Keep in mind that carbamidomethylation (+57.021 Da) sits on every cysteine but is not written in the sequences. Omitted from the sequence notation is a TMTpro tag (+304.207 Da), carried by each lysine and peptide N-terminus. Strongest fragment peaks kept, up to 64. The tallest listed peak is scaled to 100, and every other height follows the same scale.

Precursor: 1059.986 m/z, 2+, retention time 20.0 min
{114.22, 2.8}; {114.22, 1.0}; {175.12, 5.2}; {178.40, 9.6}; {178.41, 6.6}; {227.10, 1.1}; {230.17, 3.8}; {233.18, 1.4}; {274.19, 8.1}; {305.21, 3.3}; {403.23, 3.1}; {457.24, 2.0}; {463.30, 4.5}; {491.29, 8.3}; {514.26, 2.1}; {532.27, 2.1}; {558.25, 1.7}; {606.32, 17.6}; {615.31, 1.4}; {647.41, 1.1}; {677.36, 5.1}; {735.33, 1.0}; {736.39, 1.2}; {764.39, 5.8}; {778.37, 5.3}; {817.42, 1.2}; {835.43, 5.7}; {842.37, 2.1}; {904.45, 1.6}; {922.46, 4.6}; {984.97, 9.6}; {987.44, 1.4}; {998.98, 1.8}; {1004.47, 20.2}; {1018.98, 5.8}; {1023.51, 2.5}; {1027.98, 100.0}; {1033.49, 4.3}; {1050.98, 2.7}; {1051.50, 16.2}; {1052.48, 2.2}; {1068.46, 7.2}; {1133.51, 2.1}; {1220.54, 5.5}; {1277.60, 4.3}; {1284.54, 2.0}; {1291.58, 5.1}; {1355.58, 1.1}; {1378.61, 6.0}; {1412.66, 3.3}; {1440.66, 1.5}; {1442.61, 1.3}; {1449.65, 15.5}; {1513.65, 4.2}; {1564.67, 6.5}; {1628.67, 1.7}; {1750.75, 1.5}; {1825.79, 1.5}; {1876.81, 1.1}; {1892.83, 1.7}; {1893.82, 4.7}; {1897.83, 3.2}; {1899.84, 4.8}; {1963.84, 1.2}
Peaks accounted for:
y1 +R 175.12
y2 +V 274.19
y3 +E 403.23
y4 +E 532.27
y6 +YM(+15.99) 842.37
y8 +PE 1068.46
y10 +SE 1284.54
y11 +A 1355.58
y12 +S 1442.61
y13 +A 1513.65
y14 +D 1628.67
b1 +W 491.29
b2 +D 606.32
b3 +A 677.36
b4 +S 764.39
b5 +A 835.43
b6 +S 922.46
b7 +E 1051.50
b9 +PE 1277.60
b10 +Y 1440.66
y4-H2O 514.26
y5-CH4SO 615.31
y6-CH4SO 778.37
y8-CH4SO 1004.47
y9-CH4SO 1133.51
y10-CH4SO 1220.54
y11-CH4SO 1291.58
y12-CH4SO 1378.61
y13-CH4SO 1449.65
y14-CH4SO 1564.67
b5-H2O 817.42
b6-H2O 904.45
b7-H2O 1033.49
a1 463.30
a4 736.39
a7 1023.51
a10 1412.66
precursor-CH4SO^2 1027.98
precursor-H2O^2 1050.98
intact tag 305.21
Matches:
#1 WDASASEPEYM(+15.99)EEVR 99%
Source protein: Mitofusin-2 (MFN2, O95140)
Position in protein: 260-274
Protein's organism: Homo sapiens
Precursor neutral mass: 2117.957 Da

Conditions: The biological source of the sample is Homo sapiens. Peptides were generated by digestion with trypsin. Instrument: Orbitrap Fusion Lumos (fragmentation by HCD).